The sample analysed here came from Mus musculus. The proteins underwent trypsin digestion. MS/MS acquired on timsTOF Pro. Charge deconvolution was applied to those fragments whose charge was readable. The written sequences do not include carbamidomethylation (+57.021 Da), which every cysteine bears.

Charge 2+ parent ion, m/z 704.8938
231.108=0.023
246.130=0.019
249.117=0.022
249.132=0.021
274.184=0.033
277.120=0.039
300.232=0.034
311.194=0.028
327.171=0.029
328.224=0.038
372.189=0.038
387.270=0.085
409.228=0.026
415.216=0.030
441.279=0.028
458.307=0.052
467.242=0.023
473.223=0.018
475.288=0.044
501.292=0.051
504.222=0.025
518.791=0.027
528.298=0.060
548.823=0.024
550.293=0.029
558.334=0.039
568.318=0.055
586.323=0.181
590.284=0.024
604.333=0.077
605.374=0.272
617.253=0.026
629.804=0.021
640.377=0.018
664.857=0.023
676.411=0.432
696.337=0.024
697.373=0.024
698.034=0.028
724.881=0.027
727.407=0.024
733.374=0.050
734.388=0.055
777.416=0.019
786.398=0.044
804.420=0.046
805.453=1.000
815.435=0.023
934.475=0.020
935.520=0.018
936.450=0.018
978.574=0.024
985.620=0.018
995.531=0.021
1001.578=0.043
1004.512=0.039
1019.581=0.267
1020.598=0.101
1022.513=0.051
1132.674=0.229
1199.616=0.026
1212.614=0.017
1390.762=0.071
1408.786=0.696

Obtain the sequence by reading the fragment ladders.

The precursor, m/z 704.8938 with charge state 2+, has neutral mass 1407.773 Da.

y series | from C-terminus | start H2O + H+ (19.018):
y2 274.184: +255.166 = a gap (could be R + V, in either order)
y3 387.270: +113.086 = L/I
y4 458.307: +71.037 = A
y5 605.374: +147.067 = F
y6 676.411: +71.037 = A
y7 805.453: +129.042 = E
y? 1019.581: +214.128 = a gap (could be L/I + T, in either order)
y? 1132.674: +113.093 = L/I
How far from the last y ion to MH+? 276.11 = a gap (could be E + F, in either order)

b series read N-terminus first; origin at a proton (1.007):
b2 277.120: +276.113 = a gap (could be E + F, in either order)
b? 604.333: +327.213 = an unread stretch
b? 733.374: +129.041 = E
b? 804.420: +71.046 = A
b? 1022.513: +218.093 = a gap (could be A + F, in either order)
Subtracting water and the last b ion from MH+: 368.26 = an unread stretch

From these steps alone: [276.113]L[214.128]EAFAL[255.166]. Mass does not tell L from I, so L stands for either.

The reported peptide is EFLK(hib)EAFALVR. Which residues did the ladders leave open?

EF weighs 276.111, for the gap of 276.113.
K(hib) weighs 214.132, for the gap of 214.128.
VR weighs 255.170, for the gap of 255.166.
The whole peptide comes to 1407.776 Da, against 1407.773 measured.

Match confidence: fairly confident
Interpreted peaks: 274.184 y2, 277.120 b2, 328.224 int. LK(hib), 372.189 b3-H2O, 387.270 y3, 415.216 int. K(hib)EA, 441.279 y4-NH3, 458.307 y4, 467.242 b7-H2O 2+, 475.288 int. FLK(hib), 501.292 y8-H2O 2+, 528.298 int. LK(hib)EA, 586.323 b4-H2O, 604.333 b4, 605.374 y5, 640.377 y10 2+, 676.411 y6, 733.374 b5, 786.398 b6-H2O, 804.420 b6, 805.453 y7, 1001.578 y8-H2O, 1004.512 b8-H2O, 1019.581 y8, 1022.513 b8, 1132.674 y9, 1408.786 prec